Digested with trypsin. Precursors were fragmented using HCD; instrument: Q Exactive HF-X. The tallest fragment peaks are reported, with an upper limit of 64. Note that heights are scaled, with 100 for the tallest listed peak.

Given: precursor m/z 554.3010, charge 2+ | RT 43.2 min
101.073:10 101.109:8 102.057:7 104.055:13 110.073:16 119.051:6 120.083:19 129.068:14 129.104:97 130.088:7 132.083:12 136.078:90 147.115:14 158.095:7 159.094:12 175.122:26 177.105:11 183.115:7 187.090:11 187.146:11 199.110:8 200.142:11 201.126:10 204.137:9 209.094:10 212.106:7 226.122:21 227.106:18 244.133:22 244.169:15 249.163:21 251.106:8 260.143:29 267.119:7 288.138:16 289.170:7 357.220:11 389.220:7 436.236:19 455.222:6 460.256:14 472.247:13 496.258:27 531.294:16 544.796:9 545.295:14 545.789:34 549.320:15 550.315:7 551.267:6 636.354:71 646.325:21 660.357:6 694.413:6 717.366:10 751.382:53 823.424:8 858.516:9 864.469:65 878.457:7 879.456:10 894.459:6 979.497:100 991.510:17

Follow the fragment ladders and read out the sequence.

Precursor m/z = 554.3010, charge = 2+, neutral mass = 1106.587 Da.

y fragments, read from the C-terminus, starting with one water and one proton (19.018):
y1 175.122: +156.104 = R
y2 289.170: +114.048 = N
y3 436.236: +147.066 = F
y4 549.320: +113.084 = L/I
y5 636.354: +87.034 = S
y6 751.382: +115.028 = D
y7 864.469: +113.087 = L/I
y8 979.497: +115.028 = D
Taking the last y ion from MH+ leaves 128.10 = K

b series, read from the N-terminus, beginning at a proton (1.007):
b2 244.133: +243.126 = a mass that would fit D + K, or R + S
b3 357.220: +113.087 = L/I
b4 472.247: +115.027 = D

Spectrum assigned to KDLDSIFNR (calc. 1106.572 Da). The mass differences alone cannot distinguish L from I.

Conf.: 0.99
Peak assignments: 175.122: y1, 289.170: y2, 436.236: y3, 549.320: y4, 636.354: y5, 751.382: y6, 864.469: y7, 979.497: y8, 244.133: b2, 357.220: b3, 472.247: b4, 158.095: y1-NH3, 226.122: b2-H2O, 227.106: b2-NH3, 455.222: b4-NH3, 101.109: a1, 545.295: precursor-H2O++, 545.789: precursor-NH3++, 183.115: int. SI-H2O, 201.126: int. SI, 120.083: imm. F